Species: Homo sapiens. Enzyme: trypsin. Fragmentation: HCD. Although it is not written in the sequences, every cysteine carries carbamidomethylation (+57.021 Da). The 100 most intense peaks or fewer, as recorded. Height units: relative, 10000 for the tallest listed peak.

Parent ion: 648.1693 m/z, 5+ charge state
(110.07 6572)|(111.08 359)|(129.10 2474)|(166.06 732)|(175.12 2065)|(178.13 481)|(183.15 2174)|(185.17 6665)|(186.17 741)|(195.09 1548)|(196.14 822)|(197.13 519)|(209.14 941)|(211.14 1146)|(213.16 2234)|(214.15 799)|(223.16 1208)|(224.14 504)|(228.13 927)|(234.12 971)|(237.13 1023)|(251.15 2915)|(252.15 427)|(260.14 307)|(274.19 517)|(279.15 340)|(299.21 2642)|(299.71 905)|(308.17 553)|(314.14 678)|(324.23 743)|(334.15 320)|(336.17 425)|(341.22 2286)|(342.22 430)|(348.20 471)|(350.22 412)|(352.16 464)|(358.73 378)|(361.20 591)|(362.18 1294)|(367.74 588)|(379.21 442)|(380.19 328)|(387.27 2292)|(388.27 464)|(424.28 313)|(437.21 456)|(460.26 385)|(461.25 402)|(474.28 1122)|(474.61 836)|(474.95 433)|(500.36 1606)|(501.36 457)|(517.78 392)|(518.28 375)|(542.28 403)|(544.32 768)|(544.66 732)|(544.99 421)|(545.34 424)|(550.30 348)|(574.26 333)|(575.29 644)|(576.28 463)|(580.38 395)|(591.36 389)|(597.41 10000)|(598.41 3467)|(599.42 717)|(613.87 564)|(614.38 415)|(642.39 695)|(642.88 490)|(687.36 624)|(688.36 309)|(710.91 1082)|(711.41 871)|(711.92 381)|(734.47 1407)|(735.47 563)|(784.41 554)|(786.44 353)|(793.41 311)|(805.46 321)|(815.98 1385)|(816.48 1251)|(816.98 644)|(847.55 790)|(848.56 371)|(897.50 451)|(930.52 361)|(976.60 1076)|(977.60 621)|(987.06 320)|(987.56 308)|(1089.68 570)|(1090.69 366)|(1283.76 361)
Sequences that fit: {"LVQIHVDTMKVINDPIHGHIELHPLLVR": 0.99}
Modified residues: none
Cleavages seen: 19 of 27
Protein match: Deoxynucleoside triphosphate triphosphohydrolase SAMHD1 (SAMHD1, Q9Y3Z3)
Position in protein: 107-134
Taxon: Homo sapiens
Precursor neutral mass: 3235.810 Da
Fragment assignments: y1 +R = 175.12, y2 +V = 274.19, y3 +L = 387.27, y4 +L = 500.36, y5 +P = 597.41, y5(2+) = 299.21, y6 +H = 734.47, y6(2+) = 367.74, y7 +L = 847.55, y7(2+) = 424.28, y8 +E = 976.60, y9 +I = 1089.68, y9(2+) = 545.34, y10(2+) +H = 613.87, y11 +G = 1283.76, y11(2+) = 642.39, y12(2+) +H = 710.91, y12(3+) = 474.28, y14(2+) +PI = 815.98, y14(3+) = 544.32, y16(2+) +ND = 930.52, y17(2+) +I = 987.06, b2 +LV = 213.16, b3 +Q = 341.22, b5 +IH = 591.36, b7 +VD = 805.46, y5-NH3 = 580.38, a2 = 185.17, internal-PI-CO = 183.15, internal-HG = 195.09, internal-HV-CO = 209.14, internal-PI = 211.14, internal-IH-CO = 223.16, internal-VQ = 228.13, internal-HV = 237.13, internal-IH = 251.15, internal-MK = 260.14, internal-IHG = 308.17, internal-PLL = 324.23, internal-PIH = 348.20, internal-IHV = 350.22, internal-HVD = 352.16, internal-HIE-H2O = 362.18, internal-QIH = 379.21, internal-HIE = 380.19, internal-GHIE = 437.21, internal-TMKV = 460.26, internal-PIHGH = 542.28, imm(H) = 110.07, imm(H) iso1 = 111.08, a2 iso1 = 186.17, internal-IH iso1 = 252.15, y5(2+) iso1 = 299.71, b3 iso1 = 342.22, y3 iso1 = 388.27, y12(3+) iso1 = 474.61, y12(3+) iso2 = 474.95, y4 iso1 = 501.36, y14(3+) iso1 = 544.66, y14(3+) iso2 = 544.99, y5 iso1 = 598.41, y5 iso2 = 599.42, y10(2+) iso1 = 614.38, y11(2+) iso1 = 642.88, y12(2+) iso1 = 711.41, y12(2+) iso2 = 711.92, y6 iso1 = 735.47, y14(2+) iso1 = 816.48, y14(2+) iso2 = 816.98, y7 iso1 = 848.56, y8 iso1 = 977.60, y17(2+) iso1 = 987.56, y9 iso1 = 1090.69